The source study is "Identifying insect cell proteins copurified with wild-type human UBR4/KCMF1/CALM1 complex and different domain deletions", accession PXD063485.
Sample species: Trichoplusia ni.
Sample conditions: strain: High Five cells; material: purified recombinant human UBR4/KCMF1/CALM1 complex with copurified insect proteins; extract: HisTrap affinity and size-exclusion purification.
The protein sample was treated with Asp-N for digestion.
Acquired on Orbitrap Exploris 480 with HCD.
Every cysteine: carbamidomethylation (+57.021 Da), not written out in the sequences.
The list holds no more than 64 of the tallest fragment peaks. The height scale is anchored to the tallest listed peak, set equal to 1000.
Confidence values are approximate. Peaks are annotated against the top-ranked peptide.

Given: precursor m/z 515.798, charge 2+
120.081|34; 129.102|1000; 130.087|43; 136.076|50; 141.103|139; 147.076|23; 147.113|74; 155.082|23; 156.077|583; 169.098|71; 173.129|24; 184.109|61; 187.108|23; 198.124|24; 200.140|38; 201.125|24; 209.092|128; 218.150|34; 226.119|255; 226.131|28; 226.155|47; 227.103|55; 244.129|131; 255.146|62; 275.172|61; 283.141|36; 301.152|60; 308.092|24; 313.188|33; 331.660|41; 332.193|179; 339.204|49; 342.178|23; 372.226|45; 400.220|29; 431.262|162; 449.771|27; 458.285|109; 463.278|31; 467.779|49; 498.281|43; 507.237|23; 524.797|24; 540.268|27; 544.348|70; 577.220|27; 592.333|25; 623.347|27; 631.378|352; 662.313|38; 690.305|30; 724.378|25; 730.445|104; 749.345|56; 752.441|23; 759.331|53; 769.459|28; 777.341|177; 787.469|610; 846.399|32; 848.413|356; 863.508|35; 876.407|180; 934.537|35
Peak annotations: 147.113 [y1], 218.150 [y2], 275.172 [y3], 332.193 [y4], 431.262 [y5], 544.348 [y6], 631.378 [y7], 730.445 [y8], 787.469 [y9], 458.285 [y10++], 244.129 [b2], 301.152 [b3], 400.220 [b4], 129.102 [y1-H2O], 130.087 [y1-NH3], 200.140 [y2-H2O], 201.125 [y2-NH3], 769.459 [y9-H2O], 449.771 [y10-NH3++], 226.119 [b2-H2O], 227.103 [b2-NH3], 283.141 [b3-H2O], 372.226 [a4]
Proposed sequence: DKGVSIVGGAK
Est. probability: 99%
Next best: none found
PTMs: none | Chemical formula: C44H79N13O15 | Calculated mass: 1029.5819 Da | Explained intensity: 56% | Bonds covered: 10 of 10 | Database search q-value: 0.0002 | From protein: Perilipin-4-like isoform X1 (LOC113502218, A0A7E5WFK9) | Residues: 924-934 | Taxon: Trichoplusia ni | Order taken from the database: none